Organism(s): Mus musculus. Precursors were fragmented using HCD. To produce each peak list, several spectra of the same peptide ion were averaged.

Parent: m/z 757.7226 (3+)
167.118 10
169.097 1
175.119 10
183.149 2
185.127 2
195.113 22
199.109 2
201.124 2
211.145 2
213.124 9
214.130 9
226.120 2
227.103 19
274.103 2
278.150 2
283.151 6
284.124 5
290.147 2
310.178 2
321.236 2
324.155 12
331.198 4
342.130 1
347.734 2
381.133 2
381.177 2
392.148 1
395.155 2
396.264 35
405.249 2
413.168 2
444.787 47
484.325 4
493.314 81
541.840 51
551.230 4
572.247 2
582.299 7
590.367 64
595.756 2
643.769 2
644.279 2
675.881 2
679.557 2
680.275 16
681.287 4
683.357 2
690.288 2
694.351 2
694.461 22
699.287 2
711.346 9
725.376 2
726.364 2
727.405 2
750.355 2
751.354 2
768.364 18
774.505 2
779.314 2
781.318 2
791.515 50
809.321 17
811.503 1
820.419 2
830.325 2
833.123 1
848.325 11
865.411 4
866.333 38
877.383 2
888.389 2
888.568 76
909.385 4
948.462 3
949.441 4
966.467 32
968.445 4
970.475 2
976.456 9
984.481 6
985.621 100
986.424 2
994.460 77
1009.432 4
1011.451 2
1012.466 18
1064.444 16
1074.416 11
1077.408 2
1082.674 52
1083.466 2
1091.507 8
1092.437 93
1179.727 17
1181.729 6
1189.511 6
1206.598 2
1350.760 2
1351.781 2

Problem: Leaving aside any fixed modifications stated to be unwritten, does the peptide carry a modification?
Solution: Yes, record phosphorylation on S3.

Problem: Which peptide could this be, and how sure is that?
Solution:
  RGS(ph)LGEEGPEPPPPPPLPLVR (confidence 99%)

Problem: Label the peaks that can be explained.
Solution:
167.118  int. PP-CO
175.119  y(1)
183.149  int. PL-CO
195.113  int. PP
199.109  int. PE-CO
211.145  int. PL
214.130  b(2)
227.103  int. PE
283.151  b(3)-H3PO4
284.124  int. EGP
324.155  int. PEP
347.734  y(6)(2+)
381.133  b(3)
381.177  int. GPEP
396.264  y(7)(2+)
405.249  int. PPPL
413.168  int. EEGP
444.787  y(8)(2+)
484.325  y(4)
493.314  y(9)(2+)
541.840  y(10)(2+)
551.230  b(5)
582.299  b(6)-H3PO4
590.367  y(11)(2+)
643.769  b(12)(2+)
644.279  b(12)(2+)+i
680.275  b(6)
681.287  b(6)+i
694.461  y(6)
711.346  b(7)-H3PO4
768.364  b(8)-H3PO4
781.318  a(7)
791.515  y(7)
809.321  b(7)
848.325  b(8)-H2O
865.411  b(9)-H3PO4
866.333  b(8)
888.568  y(8)
985.621  y(9)
994.460  b(10)-H3PO4
1064.444  a(10)
1082.674  y(10)
1091.507  b(11)-H3PO4
1092.437  b(10)
1179.727  y(11)